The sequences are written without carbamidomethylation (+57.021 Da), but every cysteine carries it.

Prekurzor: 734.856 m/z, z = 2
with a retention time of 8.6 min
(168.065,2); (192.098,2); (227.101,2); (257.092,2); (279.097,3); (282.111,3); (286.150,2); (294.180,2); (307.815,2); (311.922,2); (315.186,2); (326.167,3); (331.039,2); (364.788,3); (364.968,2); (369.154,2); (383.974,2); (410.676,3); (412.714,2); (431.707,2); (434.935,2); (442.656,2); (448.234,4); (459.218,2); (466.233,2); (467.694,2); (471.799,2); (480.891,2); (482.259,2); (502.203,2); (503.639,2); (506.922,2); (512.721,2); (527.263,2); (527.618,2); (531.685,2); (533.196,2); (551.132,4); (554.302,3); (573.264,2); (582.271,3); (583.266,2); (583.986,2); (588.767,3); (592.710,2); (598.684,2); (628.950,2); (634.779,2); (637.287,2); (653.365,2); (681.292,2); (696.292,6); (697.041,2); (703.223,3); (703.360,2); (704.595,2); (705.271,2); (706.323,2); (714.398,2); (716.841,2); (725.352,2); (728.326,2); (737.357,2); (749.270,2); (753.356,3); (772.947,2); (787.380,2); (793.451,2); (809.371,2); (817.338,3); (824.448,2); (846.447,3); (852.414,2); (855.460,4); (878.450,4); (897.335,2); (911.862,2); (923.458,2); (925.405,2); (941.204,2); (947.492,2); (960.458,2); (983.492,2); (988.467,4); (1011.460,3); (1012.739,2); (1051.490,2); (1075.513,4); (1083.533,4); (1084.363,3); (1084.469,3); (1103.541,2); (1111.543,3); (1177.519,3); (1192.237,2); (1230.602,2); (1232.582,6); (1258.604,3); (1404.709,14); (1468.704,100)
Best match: AESM[+15.9949]RPEVASTFK, strong
Mods: oxidation on M4; Formula: C62H101N17O22S; Matched intensity: 36%; Cleavages seen: 4 of 12; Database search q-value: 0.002; From protein: Bacteriorhodopsin (bop, P02945); Protein positions: 173-185; Neutral mass: 1467.697 Da
Peak labels: 294.180: y(2), 482.259: y(4), 753.356: b(7)-64, 817.338: b(7), 878.450: y(8), 923.458: b(9)-64, 1111.543: b(11)-64, 1258.604: b(12)-64, 1468.704: prec

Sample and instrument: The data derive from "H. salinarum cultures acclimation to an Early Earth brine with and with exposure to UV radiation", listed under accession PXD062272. Origin (species): Halobacterium salinarum NRC-1. The sample: strain: NRC-1; material: cell envelope extract; extract: cell envelope proteins, tryptic digest. Digestion protease: trypsin. The data come from maXis.